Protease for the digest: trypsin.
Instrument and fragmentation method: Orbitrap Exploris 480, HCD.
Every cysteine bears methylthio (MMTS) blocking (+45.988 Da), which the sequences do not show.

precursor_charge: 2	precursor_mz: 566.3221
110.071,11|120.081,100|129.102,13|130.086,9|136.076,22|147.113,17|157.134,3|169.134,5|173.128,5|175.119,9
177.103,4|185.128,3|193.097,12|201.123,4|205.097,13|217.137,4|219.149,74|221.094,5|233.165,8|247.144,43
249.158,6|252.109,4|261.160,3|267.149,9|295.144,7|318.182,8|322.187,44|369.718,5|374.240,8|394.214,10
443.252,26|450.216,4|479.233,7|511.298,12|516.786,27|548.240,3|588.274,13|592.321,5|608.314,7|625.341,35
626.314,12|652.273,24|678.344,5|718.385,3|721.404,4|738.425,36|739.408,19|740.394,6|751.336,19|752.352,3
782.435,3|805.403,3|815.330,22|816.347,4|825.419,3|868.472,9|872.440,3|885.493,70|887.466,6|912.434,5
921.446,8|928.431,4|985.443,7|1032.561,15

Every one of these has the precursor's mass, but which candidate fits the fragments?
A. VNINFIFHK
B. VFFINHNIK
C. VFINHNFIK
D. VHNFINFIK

VFFINHNIK, choice B.

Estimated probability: 99%
Peak labels: 120.08 is F immonium, 219.15 is a2, 885.49 is y7, 247.14 is b2, 738.43 is y6, 625.34 is y5, 516.79 is y8^2+, 443.25 is y7^2+, 147.11 is y1, 1032.56 is y8, 129.10 is y1-H2O, 511.30 is y4, 110.07 is H immonium, 394.21 is b3, 868.47 is y7-NH3, 267.15 is int(FF-CO), 130.09 is y1-NH3, 374.24 is y3, 233.17 is int(FI-CO), 295.14 is int(FF), 479.23 is int(INHN), 608.31 is y5-NH3, 740.39 is b6-H2O, 369.72 is y6^2+, 252.11 is int(NH), 721.40 is y6-NH3, 261.16 is int(FI), 872.44 is b7